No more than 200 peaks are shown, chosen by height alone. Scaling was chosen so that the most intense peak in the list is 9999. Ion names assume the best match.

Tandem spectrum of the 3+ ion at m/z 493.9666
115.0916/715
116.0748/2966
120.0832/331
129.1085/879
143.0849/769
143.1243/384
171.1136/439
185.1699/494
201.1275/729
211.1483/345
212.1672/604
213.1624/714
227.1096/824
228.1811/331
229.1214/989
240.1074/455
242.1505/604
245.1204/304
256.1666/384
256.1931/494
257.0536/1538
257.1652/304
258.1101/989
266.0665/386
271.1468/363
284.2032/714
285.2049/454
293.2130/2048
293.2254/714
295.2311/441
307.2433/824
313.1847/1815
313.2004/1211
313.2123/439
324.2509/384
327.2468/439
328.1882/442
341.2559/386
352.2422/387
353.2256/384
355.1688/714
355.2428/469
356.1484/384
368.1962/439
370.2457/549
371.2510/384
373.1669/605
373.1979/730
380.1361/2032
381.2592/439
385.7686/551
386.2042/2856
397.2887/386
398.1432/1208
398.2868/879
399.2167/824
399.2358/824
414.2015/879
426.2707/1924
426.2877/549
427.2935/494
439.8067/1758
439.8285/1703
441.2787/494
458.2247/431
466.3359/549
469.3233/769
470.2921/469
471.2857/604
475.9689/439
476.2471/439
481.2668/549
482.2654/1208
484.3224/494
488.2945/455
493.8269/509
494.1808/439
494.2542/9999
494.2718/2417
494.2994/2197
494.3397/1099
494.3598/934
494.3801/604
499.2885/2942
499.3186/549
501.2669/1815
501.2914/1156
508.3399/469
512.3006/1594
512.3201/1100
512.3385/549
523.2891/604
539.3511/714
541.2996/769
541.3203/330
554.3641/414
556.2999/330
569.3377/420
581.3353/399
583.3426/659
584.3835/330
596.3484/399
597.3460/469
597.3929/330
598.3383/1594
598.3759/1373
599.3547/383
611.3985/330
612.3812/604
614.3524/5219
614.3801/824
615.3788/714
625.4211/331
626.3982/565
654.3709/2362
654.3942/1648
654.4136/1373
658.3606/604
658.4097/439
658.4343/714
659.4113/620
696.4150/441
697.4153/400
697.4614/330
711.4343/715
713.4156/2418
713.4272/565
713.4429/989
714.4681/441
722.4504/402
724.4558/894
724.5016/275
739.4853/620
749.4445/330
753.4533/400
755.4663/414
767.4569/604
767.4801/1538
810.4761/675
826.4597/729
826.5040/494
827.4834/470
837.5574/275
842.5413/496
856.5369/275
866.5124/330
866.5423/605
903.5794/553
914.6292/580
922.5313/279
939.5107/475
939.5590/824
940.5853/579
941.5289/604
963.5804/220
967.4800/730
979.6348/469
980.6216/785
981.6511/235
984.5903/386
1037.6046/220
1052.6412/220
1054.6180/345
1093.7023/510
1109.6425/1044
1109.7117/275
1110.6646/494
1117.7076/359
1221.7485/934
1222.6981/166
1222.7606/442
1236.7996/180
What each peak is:
  614.3524 y5
  116.0748 y1
  499.2885 int. LKQE
  386.2042 int. KQE
  713.4156 y6
  654.3709 b7
  426.2707 b5
  313.1847 b4
  501.2669 y4
  227.1096 y2-18
  143.0849 b2
  355.1688 y3-18
  539.3511 b6
  373.1669 y3
  866.5423 b9
  242.1505 int. AIG
  471.2857 y8(2+)
  767.4569 b8
  941.5289 y8
  370.2457 int. LKQ
  826.5040 y7
  470.2921 y13(3+)
  597.3460 y5-17
  979.6348 b10
  488.2945 precursor-17(3+)
  328.1882 int. DIV
  696.4150 y6-17
  368.1962 int. KQE-18
  554.3641 b11(2+)
  697.4153 y6-17 13C
  596.3484 y5-18
  341.2559 int. VLK
  256.1666 b3
  356.1484 y3-17
  1054.6180 y9
  749.4445 b8-18
  245.1204 y2
  1037.6046 y9-17
Assignment: AAIGIIDIVLKQEP
Probability correct: 0.99
Formula: C68H118N16O20
Monoisotopic mass: 1478.8708 Da
Error: +4.8 ppm
Intensity explained: 28%
Backbone bonds with an ion: 13 of 13
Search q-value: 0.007
Stretches of unproven order: none

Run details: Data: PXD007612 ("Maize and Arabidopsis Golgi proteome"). The study covers Arabidopsis thaliana and Zea mays. The proteins underwent trypsin digestion. Data were collected on TripleTOF 5600.